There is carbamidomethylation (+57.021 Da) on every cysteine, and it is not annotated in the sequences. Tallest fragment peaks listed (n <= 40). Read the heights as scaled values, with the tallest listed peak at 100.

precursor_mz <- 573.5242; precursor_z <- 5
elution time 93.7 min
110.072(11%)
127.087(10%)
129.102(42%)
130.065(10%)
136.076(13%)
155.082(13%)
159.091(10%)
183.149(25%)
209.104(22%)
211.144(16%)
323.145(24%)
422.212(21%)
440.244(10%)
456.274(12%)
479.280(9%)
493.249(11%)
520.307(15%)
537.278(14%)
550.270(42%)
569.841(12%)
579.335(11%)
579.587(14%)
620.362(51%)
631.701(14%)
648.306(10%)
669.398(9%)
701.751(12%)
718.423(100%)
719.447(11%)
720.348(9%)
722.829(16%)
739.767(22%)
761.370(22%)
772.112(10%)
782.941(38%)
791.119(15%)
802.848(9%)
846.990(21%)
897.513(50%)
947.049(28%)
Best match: AHNVAGPGGPIVTKEPVTVQEILQRPR
Estimated confidence: confident, 99%
Also possible: nothing close
Elemental formula: C126H211N39O37; Precursor mass error: +0.6 ppm; Matched intensity: 78%; Cleavages seen: 17 of 26; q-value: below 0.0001; Taxon: Mus musculus; Observed mass: 2862.585 Da
Interpreted peaks: y7++ at 456.274 | y8++ at 520.307 | y9++ at 569.841 | y10++ at 620.362 | y12++ at 718.423 | y12+++ at 479.280 | y13++ at 782.941 | y14++ at 846.990 | y15++ at 897.513 | y16++ at 947.049 | y16+++ at 631.701 | y17+++ at 669.398 | y18+++ at 701.751 | y20+++ at 739.767 | y21+++ at 772.112 | y22+++ at 791.119 | b2 at 209.104 | b3 at 323.145 | b4 at 422.212 | b5 at 493.249 | b6 at 550.270 | b9 at 761.370 | internal GP-CO at 127.087 | internal GP at 155.082 | internal PI-CO at 183.149 | internal PI at 211.144 | immonium H at 110.072

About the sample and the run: Organism(s): Mus musculus. Sample details: genotype: wild type; material: heart; extract: integral membrane fraction (carbonate-extracted); time: adult. The digesting enzyme was trypsin.